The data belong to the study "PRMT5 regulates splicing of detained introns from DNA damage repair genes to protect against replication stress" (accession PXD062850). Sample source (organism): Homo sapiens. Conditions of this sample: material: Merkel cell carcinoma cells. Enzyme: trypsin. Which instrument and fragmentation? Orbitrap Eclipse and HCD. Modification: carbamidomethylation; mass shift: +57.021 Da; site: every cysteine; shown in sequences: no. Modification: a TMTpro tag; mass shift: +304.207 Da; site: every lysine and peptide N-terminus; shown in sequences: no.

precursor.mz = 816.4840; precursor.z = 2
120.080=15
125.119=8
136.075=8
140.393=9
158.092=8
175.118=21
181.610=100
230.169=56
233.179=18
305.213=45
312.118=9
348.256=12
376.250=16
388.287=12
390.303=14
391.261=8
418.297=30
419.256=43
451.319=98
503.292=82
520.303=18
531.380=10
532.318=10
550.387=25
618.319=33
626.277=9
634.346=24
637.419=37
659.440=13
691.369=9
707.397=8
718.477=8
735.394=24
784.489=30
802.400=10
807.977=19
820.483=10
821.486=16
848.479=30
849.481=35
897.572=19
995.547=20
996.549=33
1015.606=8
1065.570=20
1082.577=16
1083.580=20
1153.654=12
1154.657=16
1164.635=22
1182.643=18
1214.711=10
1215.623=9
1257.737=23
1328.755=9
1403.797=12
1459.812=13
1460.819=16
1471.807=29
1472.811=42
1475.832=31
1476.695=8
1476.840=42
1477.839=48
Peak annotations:
120.080 → F immonium
305.213 → cleaved tag
391.261 → a1
419.256 → b1
451.319 → y1
520.303 → b2
550.387 → y2
634.346 → b3
637.419 → y3
707.397 → a4
735.394 → b4
784.489 → y4
807.977 → p-NH3++
820.483 → a5
848.479 → b5
897.572 → y5
995.547 → b6
1082.577 → b7
1083.580 → b7 isotope
Peptide: NTNTLFSVK (confident)
Mods: only the fixed ones; Formula: C61[13C]14H124N14[15N]4O21; Calculated monoisotopic mass: 1630.9540 Da; Bonds covered: 8 of 8; Protein: DNA-binding protein SATB1 (SATB1, Q01826); Protein positions: 736-744; Protein's organism: Homo sapiens; Order taken from the database: none